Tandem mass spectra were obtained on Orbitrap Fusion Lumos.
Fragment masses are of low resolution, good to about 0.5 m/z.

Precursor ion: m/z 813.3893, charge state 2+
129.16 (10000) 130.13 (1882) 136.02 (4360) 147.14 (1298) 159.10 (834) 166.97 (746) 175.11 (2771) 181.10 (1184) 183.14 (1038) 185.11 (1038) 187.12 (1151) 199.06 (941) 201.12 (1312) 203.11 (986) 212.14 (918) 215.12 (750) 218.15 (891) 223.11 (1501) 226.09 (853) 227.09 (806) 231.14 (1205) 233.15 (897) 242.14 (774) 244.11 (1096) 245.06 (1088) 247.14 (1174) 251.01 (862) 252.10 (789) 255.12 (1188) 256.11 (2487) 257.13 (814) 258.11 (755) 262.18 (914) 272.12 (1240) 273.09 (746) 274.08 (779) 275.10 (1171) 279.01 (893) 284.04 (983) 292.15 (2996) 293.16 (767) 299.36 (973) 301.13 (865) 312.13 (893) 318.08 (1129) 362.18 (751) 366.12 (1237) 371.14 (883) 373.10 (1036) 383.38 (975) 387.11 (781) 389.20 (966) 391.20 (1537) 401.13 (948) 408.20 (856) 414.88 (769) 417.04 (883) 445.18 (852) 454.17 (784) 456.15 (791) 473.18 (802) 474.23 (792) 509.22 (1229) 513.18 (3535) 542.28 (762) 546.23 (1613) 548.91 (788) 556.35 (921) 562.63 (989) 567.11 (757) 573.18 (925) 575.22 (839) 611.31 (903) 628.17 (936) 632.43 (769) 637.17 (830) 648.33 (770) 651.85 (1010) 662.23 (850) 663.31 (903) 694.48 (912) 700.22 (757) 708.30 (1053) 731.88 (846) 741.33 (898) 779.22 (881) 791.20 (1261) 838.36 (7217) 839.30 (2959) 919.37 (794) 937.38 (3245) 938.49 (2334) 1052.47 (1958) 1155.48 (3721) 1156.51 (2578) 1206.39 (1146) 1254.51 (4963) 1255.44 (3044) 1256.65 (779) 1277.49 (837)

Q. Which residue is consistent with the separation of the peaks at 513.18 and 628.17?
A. Gap of 114.99 observed, consistent with residue mass 115.03 for aspartate (D).

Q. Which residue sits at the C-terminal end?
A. R = arginine.

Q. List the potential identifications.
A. Y(+79.97)KVCDVPLDQLPR
ID confidence: highly likely
Could also be: KY(+79.97)VCDVPLDQLPR (less likely)
The peaks leave doubt about the order of one residue pair.

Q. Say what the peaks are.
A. 175.11 -> y1+ | 272.12 -> y2+ | 362.18 -> y6-H2O++ | 371.14 -> y6++ | 454.17 -> b3-NH3+ | 513.18 -> y4+ | 628.17 -> y5+ | 741.33 -> y6+ | 838.36 -> y7+ | 839.30 -> y7+ isotope | 919.37 -> y8-H2O+ | 937.38 -> y8+ | 938.49 -> y8+ isotope | 1052.47 -> y9+ | 1155.48 -> y10+ | 1156.51 -> y10+ isotope | 1254.51 -> y11+ | 1255.44 -> y11+ isotope

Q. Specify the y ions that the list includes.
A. y1, y2, y4, y5, y6, y7, y8, y9, y10 and y11.

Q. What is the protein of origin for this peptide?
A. Bisphosphoglycerate mutase (Bpgm, P15327), residues 142 to 154.